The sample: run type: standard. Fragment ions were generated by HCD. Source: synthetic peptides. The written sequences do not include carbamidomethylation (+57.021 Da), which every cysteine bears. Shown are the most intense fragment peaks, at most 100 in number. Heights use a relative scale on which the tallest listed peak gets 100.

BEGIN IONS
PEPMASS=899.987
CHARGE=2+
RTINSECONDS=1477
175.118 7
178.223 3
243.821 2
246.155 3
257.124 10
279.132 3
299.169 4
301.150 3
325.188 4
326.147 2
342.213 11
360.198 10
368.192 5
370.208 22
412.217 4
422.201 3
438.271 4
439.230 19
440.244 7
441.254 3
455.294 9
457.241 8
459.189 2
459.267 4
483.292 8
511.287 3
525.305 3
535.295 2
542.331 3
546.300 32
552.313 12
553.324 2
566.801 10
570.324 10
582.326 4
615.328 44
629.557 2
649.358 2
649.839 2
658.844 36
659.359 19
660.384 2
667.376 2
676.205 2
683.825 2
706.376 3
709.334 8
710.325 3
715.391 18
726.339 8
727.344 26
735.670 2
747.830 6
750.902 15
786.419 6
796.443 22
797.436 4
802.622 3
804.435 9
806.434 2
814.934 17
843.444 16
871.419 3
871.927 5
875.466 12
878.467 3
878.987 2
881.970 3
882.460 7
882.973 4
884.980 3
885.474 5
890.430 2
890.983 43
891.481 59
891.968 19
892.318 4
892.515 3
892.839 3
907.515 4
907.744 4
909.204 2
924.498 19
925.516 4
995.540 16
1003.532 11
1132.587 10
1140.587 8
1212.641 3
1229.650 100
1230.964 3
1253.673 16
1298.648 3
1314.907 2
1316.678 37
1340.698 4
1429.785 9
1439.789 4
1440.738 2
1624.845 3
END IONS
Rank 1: IGGAALSPHAQHISVNAR
Estimated probability: 0.99
Modifications: none; Chemical formula: C77H127N27O23; Theoretical neutral mass: 1797.9598 Da; Matched intensity: 72%; Precursor neutral mass: 1797.959 Da
Ion assignments:
  175.118 y1
  246.155 y2
  360.198 y3
  459.267 y4
  546.300 y5
  796.443 y7
  924.498 y8
  995.540 y9
  1132.587 y10
  566.801 y10 2+
  1229.650 y11
  615.328 y11 2+
  1316.678 y12
  658.844 y12 2+
  715.391 y13 2+
  750.902 y14 2+
  786.419 y15 2+
  814.934 y16 2+
  843.444 y17 2+
  299.169 b4
  370.208 b5
  483.292 b6
  570.324 b7
  667.376 b8
  804.435 b9
  875.466 b10
  1003.532 b11
  1140.587 b12
  1253.673 b13
  1340.698 b14
  1439.789 b15
  1624.845 b17
  441.254 y4-H2O
  649.839 y12-H2O 2+
  706.376 y13-H2O 2+
  552.313 b7-H2O
  649.358 b8-H2O
  342.213 a5
  455.294 a6
  542.331 a7
  890.983 p-H2O 2+
  891.481 p-NH3 2+
  257.124 internal GGAA
  301.150 internal SVN